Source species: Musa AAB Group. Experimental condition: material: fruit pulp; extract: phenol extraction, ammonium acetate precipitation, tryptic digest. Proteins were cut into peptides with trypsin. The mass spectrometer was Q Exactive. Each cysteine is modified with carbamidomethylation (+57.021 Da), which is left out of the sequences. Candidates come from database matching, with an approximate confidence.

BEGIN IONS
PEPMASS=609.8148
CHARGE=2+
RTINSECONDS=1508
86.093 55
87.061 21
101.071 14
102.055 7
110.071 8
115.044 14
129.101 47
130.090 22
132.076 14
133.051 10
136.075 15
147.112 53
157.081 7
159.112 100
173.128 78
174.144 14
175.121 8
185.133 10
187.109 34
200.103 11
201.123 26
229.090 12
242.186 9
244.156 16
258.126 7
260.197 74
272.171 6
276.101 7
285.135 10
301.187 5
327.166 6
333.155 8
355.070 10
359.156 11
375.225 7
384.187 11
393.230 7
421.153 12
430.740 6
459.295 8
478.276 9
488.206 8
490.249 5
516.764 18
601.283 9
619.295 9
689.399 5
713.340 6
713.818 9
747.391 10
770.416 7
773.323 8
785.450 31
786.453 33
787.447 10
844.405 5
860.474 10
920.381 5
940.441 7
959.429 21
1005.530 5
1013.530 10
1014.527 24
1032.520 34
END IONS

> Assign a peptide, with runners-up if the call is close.
SVGDLKEDDLK (very high, 99%)

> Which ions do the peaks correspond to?
147.11 y1; 260.20 y2; 375.23 y3; 490.25 y4; 619.30 y5; 747.39 y6; 860.47 y7; 430.74 y7++; 1032.52 y9; 516.76 y9++; 187.11 b2; 359.16 b4; 844.41 b8; 959.43 b9; 129.10 y1-H2O; 242.19 y2-H2O; 601.28 y5-H2O; 159.11 a2; 102.06 E immonium

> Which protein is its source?
Phosphoglycerate kinase (GSMUA_302840.1, A0A804HVY9, Musa acuminata), residues 6 to 16 (other genes whose proteins hold it: 1).

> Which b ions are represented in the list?
b2, b4, b8 and b9.